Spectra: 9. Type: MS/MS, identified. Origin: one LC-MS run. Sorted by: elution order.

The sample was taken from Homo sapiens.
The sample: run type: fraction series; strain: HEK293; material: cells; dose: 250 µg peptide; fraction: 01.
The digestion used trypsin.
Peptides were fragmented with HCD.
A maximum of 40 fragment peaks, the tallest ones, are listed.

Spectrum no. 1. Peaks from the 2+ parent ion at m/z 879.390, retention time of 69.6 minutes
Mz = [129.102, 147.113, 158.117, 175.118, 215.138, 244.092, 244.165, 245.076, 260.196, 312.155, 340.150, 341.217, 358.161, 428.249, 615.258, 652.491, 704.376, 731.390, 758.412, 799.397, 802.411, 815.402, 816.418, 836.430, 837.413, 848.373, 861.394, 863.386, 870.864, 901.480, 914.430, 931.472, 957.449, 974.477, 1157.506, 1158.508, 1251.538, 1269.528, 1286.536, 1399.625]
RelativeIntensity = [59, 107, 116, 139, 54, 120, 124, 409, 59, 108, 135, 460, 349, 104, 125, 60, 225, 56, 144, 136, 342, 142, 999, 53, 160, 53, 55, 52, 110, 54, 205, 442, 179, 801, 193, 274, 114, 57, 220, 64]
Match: EDILENEDEQNSPPK isolated at M+1
Match probability: 90%
Cleavages seen: 9 of 14 | Precursor neutral mass: 1756.765 Da (M+1 peak)
Peak labels: y1 = 147.113 | y2 = 244.165 | y3 = 341.217 | y4 = 428.249 | y7 = 799.397 | y10 = 1157.506 | y11 = 1286.536 | y12 = 1399.625 | b2 = 245.076 | b3 = 358.161 | y1-H2O = 129.102 | y11-NH3 = 1269.528 | b3-H2O = 340.150 | y10+i = 1158.508

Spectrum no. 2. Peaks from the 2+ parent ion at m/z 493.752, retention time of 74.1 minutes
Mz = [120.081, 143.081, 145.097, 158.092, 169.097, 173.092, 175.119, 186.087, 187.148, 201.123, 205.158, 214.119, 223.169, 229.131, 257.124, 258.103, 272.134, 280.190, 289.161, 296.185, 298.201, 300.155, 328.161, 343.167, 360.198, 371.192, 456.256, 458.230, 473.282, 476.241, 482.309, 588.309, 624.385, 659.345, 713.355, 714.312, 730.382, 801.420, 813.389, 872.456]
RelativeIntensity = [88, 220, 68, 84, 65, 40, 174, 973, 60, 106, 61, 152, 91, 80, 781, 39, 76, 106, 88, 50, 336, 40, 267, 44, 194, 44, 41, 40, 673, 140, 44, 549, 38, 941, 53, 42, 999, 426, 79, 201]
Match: [Carbamyl]-AAAAADLANR
Match probability: 99%
Cleavages seen: 9 of 9 | Precursor neutral mass: 985.489 Da
Peak labels: y1 = 175.119 | y2 = 289.161 | y3 = 360.198 | y4 = 473.282 | y5 = 588.309 | y6 = 659.345 | y7 = 730.382 | y8 = 801.420 | y9 = 872.456 | b2 = 186.087 | b3 = 257.124 | b4 = 328.161 | y2-NH3 = 272.134 | y4-NH3 = 456.256 | y7-NH3 = 713.355 | a2 = 158.092 | a3 = 229.131 | internal AA = 143.081 | internal AAA = 214.119 | internal ADL = 300.155 | internal AADL = 371.192

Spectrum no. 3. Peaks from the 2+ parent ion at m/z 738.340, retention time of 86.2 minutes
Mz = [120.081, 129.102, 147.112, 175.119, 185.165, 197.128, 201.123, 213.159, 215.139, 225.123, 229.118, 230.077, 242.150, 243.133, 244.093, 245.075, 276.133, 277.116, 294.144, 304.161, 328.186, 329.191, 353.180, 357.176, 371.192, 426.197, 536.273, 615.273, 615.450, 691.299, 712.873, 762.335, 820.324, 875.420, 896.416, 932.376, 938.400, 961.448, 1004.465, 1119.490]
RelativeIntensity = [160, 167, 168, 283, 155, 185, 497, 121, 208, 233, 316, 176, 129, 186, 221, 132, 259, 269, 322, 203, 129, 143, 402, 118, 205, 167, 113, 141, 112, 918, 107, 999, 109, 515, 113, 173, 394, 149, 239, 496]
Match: DLQDELAGNSEQ[Deamidated]R
Match probability: 85%
Runners-up: DLQDELAGN[Deamidated]SEQR (5%)
The site of the modification is ambiguous.
Cleavages seen: 8 of 12 | Precursor neutral mass: 1474.665 Da
Peak labels (top candidate): y1 = 175.119 | y2 = 304.161 | y6 = 691.299 | y7 = 762.335 | y8 = 875.420 | y9 = 1004.465 | y10 = 1119.490 | b2 = 229.118 | b3 = 357.176 | y11-H2O²⁺ = 615.273 | a2 = 201.123 | internal EL-CO = 215.139 | internal EL-H2O = 225.123 | internal LQ = 242.150 | internal EL = 243.133 | internal QD = 244.093 | internal DE = 245.075 | internal ELAG = 371.192

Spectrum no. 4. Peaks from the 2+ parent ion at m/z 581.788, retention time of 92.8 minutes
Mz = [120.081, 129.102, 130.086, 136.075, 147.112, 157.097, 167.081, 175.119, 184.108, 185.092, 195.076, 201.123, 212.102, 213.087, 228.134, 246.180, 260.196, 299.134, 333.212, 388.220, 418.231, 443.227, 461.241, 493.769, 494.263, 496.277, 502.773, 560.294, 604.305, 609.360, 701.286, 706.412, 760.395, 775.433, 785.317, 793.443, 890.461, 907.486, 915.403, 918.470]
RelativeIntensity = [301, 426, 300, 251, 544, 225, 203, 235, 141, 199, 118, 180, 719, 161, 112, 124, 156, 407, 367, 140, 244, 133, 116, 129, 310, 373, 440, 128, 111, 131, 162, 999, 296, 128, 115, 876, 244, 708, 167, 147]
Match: [Carbamyl]-DPNSPLYSVK
Match probability: 99%
Cleavages seen: 9 of 9 | Precursor neutral mass: 1161.561 Da
Peak labels: y1 = 147.112 | y2 = 246.180 | y3 = 333.212 | y4 = 496.277 | y5 = 609.360 | y6 = 706.412 | y7 = 793.443 | y8 = 907.486 | y9²⁺ = 502.773 | y1-H2O = 129.102 | y1-NH3 = 130.086 | y7-H2O = 775.433 | y7-H2O²⁺ = 388.220 | y8-NH3 = 890.461 | y9-H2O²⁺ = 493.769 | y9-NH3²⁺ = 494.263 | internal SP-CO = 157.097 | internal SP-H2O = 167.081 | internal PN-CO = 184.108 | internal SP = 185.092 | internal PN = 212.102 | internal PNS = 299.134 | internal SPLY = 461.241 | imm. Y = 136.075

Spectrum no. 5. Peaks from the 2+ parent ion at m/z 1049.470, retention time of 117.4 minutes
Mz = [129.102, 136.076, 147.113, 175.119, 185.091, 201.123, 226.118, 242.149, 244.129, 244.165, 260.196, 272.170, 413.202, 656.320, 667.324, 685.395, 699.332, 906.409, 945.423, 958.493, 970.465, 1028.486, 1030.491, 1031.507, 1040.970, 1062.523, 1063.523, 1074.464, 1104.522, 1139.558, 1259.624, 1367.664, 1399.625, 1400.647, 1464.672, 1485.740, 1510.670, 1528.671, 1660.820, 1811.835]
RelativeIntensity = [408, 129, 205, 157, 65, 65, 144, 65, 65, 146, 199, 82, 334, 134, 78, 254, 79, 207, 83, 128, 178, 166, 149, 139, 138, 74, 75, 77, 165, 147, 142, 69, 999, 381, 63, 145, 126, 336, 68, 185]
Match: [Carbamyl]-DKPSVEPVEEYDYEDLK
Match probability: 99%
Cleavages seen: 9 of 16 | Precursor neutral mass: 2096.925 Da
Peak labels: y1 = 147.113 | y2 = 260.196 | y5 = 667.324 | y7 = 945.423 | y8 = 1074.464 | y11 = 1399.625 | y12 = 1528.671 | y15 = 1811.835 | y15²⁺ = 906.409 | y16²⁺ = 970.465 | b6 = 699.332 | y1-H2O = 129.102 | y12-H2O = 1510.670 | precursor-NH3²⁺ = 1040.970 | internal PS = 185.091 | internal PSVE = 413.202 | imm. Y = 136.076

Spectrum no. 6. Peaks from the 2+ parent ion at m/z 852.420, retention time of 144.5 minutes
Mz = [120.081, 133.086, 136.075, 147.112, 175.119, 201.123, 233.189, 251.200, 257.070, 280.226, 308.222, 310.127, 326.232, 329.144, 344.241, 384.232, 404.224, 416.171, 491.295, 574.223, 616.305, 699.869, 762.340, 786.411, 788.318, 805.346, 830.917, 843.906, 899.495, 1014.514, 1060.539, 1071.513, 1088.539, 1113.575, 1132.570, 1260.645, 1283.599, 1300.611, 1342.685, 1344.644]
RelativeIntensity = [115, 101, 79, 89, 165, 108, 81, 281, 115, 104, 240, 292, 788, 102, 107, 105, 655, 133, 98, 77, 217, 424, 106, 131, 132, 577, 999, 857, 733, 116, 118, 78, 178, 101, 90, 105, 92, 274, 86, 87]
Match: [Carbamyl]-FDREVDIGIPDATGR
Match probability: 99%
Cleavages seen: 8 of 14 | Precursor neutral mass: 1702.825 Da
Peak labels: y1 = 175.119 | y4 = 404.224 | y6 = 616.305 | y8 = 786.411 | y9 = 899.495 | y10 = 1014.514 | y11 = 1113.575 | y13²⁺ = 699.869 | b6 = 805.346 | b9 = 1088.539 | b11 = 1300.611 | b4-NH3 = 574.223 | b6-NH3 = 788.318 | b9-NH3 = 1071.513 | b11-NH3 = 1283.599 | a9 = 1060.539 | precursor-NH3²⁺ = 843.906 | imm. F = 120.081

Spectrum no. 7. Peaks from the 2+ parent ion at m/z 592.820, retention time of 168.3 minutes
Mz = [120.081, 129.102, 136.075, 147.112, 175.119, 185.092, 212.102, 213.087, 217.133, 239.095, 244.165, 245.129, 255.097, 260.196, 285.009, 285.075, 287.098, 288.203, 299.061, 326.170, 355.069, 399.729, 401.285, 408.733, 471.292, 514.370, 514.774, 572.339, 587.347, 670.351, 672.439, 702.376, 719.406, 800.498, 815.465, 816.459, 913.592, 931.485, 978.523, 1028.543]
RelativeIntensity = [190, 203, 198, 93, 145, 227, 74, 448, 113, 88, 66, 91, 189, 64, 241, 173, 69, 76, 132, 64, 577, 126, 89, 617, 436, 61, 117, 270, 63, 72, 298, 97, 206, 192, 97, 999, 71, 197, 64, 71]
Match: [Carbamyl]-LPDPFTPNLK
Match probability: 90%
Cleavages seen: 8 of 9 | Precursor neutral mass: 1183.625 Da
Peak labels: y1 = 147.112 | y2 = 260.196 | y4 = 471.292 | y5 = 572.339 | y6 = 719.406 | y7 = 816.459 | y7²⁺ = 408.733 | y8 = 931.485 | y9 = 1028.543 | y9²⁺ = 514.774 | y6-NH3 = 702.376 | y7-H2O²⁺ = 399.729 | a1 = 129.102 | internal PD-CO = 185.092 | internal PN = 212.102 | internal PD = 213.087 | internal PF-CO = 217.133 | internal PF = 245.129 | internal PFTPNL = 670.351 | imm. F = 120.081

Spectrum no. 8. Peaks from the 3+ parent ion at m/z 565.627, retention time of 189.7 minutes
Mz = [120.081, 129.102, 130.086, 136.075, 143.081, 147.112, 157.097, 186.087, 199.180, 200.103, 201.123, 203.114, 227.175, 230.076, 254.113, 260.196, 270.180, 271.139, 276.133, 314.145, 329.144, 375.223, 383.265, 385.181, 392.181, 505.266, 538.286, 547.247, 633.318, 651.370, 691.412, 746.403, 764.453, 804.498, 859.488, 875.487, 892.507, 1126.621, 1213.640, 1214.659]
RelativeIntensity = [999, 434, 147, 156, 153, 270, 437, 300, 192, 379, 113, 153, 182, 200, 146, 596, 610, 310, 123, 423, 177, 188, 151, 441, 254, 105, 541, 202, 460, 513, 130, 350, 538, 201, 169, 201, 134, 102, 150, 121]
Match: [Carbamyl]-AAQAPSSFQLLYDLK
Match probability: 99%
Cleavages seen: 12 of 14 | Precursor neutral mass: 1693.859 Da
Peak labels: y1 = 147.112 | y2 = 260.196 | y3 = 375.223 | y4 = 538.286 | y5 = 651.370 | y6 = 764.453 | y7 = 892.507 | y9 = 1126.621 | y10 = 1213.640 | b2 = 186.087 | b3 = 314.145 | b4 = 385.181 | y1-H2O = 129.102 | y1-NH3 = 130.086 | y7-NH3 = 875.487 | internal LL-CO = 199.180 | internal AQ = 200.103 | internal LL = 227.175 | internal AQA = 271.139 | internal FQ = 276.133 | internal LYD = 392.181 | internal LLYD = 505.266 | internal PSSFQ = 547.247 | imm. F = 120.081 | imm. Y = 136.075

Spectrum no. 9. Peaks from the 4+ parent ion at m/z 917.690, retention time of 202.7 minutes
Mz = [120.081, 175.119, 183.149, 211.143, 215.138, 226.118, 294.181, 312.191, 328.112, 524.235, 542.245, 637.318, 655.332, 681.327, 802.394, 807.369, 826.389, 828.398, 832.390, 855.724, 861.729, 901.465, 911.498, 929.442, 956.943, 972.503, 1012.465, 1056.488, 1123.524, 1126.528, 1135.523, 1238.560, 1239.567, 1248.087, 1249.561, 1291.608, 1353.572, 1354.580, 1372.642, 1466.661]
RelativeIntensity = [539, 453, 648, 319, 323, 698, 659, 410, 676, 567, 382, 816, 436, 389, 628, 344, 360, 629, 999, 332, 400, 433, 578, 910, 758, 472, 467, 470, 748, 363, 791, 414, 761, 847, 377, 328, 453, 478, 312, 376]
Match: DDPITLFVALSPQGTAQGELFLDDGHTFNYQTR isolated at M+1
Match probability: 85%
Runners-up: something unlisted (15%)
Cleavages seen: 20 of 32 | Precursor neutral mass: 3666.731 Da (M+1 peak)
Peak labels: y1 = 175.119 | y5 = 681.327 | y6 = 828.398 | y7 = 929.442 | y9 = 1123.524 | y10 = 1238.560 | y11 = 1353.572 | y12 = 1466.661 | y13²⁺ = 807.369 | y16²⁺ = 956.943 | y18²⁺ = 1056.488 | y20²⁺ = 1135.523 | y22²⁺ = 1248.087 | y22³⁺ = 832.390 | y23²⁺ = 1291.608 | b3 = 328.112 | b5 = 542.245 | b6 = 655.332 | b7 = 802.394 | b8 = 901.465 | b9 = 972.503 | y17-NH3²⁺ = 1012.465 | y20-H2O²⁺ = 1126.528 | y22-NH3²⁺ = 1239.567 | b5-H2O = 524.235 | b6-H2O = 637.318 | internal PI-CO = 183.149 | internal PI = 211.143 | internal IT = 215.138 | internal PQ = 226.118 | internal PIT-H2O = 294.181 | internal PIT = 312.191 | imm. F = 120.081 | y11+i = 1354.580